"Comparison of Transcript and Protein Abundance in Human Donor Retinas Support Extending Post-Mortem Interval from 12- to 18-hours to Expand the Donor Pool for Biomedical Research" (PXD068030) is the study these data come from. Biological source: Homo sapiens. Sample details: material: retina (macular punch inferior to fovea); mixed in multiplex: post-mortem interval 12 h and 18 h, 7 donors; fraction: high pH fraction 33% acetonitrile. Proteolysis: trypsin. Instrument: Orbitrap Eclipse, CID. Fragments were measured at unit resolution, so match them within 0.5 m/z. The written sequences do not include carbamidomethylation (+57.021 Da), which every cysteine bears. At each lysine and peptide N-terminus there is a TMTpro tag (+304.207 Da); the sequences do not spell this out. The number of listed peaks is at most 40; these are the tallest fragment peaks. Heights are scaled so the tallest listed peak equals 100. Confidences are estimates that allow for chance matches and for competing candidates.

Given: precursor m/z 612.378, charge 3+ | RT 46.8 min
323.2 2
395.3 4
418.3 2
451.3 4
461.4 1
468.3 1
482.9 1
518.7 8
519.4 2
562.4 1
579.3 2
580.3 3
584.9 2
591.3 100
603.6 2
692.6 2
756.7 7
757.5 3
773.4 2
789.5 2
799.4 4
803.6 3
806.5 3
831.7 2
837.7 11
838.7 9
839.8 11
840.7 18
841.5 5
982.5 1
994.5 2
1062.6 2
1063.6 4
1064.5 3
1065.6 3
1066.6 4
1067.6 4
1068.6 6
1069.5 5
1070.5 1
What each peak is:
| m/z | ion |
|---|---|
| 451.3 | y1 +K |
| 799.4 | y4 +SNF |
| 518.7 | b4++ |
| 580.3 | y2-H2O |
Proposed peptides:
- KLADSNFK: good
Elemental formula: C65[13C]21H142N14[15N]6O22
Share of listed intensity explained: 8%
Bond coverage: 2 of 7
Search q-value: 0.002
From protein: Prominin-1 (PROM1, O43490)
Position in protein: 192-199
Precursor neutral mass: 1834.112 Da
Order taken from the database: K1-D4, S5-F7